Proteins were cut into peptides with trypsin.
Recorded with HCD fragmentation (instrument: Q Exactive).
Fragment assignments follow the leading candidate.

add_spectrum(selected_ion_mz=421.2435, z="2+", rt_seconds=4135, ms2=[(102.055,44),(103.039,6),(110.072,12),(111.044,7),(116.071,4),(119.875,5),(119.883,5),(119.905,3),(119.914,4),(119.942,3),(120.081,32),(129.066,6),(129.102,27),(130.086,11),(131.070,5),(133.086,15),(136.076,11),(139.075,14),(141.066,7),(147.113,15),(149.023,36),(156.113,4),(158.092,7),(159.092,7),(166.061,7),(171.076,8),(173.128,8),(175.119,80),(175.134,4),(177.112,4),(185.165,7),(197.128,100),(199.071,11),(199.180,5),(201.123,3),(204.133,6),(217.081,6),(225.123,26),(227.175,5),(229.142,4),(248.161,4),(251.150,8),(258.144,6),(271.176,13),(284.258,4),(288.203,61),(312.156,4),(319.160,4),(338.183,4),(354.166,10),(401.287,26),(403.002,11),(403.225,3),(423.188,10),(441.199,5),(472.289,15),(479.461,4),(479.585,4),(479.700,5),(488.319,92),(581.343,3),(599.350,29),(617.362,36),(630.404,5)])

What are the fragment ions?
102.06 → imm. E
158.09 → y1-NH3
173.13 → int(SL-CO)
175.12 → y1
197.13 → a2
199.07 → int(ES-H2O)
199.18 → int(LI-CO)
201.12 → int(SL)
217.08 → int(ES)
225.12 → b2
227.18 → int(LI)
271.18 → y2-NH3
288.20 → y2
354.17 → b3
401.29 → y3
423.19 → b4-H2O
441.20 → b4
488.32 → y4
599.35 → y5-H2O
617.36 → y5

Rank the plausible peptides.
[Gln->pyro-Glu]-QLESLIR, very strong

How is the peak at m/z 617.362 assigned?
The ion at m/z 617.362 is y5, corresponding to the last 5 residues (ESLIR), charge 1+.